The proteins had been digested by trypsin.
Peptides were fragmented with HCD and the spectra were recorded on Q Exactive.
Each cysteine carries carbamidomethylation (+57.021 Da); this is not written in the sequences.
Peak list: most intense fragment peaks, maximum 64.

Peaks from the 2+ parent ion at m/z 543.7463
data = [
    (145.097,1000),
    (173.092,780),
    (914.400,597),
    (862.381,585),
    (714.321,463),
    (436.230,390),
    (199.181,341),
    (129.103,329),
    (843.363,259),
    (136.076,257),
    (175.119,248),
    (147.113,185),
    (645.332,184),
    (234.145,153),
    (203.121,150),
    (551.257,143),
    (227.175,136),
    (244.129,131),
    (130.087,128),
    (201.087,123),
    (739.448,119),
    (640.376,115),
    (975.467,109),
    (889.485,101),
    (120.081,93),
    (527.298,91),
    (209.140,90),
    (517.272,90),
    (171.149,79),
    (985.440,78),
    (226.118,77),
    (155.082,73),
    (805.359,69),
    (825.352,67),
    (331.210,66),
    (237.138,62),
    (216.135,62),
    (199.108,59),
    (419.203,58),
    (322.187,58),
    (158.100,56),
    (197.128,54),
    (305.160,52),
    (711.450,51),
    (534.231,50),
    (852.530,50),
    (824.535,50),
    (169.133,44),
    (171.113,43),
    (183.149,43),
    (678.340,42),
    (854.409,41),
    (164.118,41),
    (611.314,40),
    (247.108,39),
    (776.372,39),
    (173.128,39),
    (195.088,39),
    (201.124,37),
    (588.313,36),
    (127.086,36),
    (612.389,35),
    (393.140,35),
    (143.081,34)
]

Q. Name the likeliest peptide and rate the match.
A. TAAEYDNFR
Match probability: 0.99
Lower-ranked matches: n/a

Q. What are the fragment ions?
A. 120.081 [imm(F)] | 136.076 [imm(Y)] | 143.081 [internal AA] | 145.097 [a2] | 155.082 [b2-H2O] | 173.092 [b2] | 175.119 [y1] | 201.087 [internal AE] | 216.135 [a3] | 226.118 [b3-H2O] | 244.129 [b3] | 305.160 [y2-NH3] | 322.187 [y2] | 393.140 [internal YDN] | 419.203 [y3-NH3] | 436.230 [y3] | 534.231 [y4-NH3] | 551.257 [y4] | 714.321 [y5] | 825.352 [y6-H2O] | 843.363 [y6] | 914.400 [y7] | 985.440 [y8]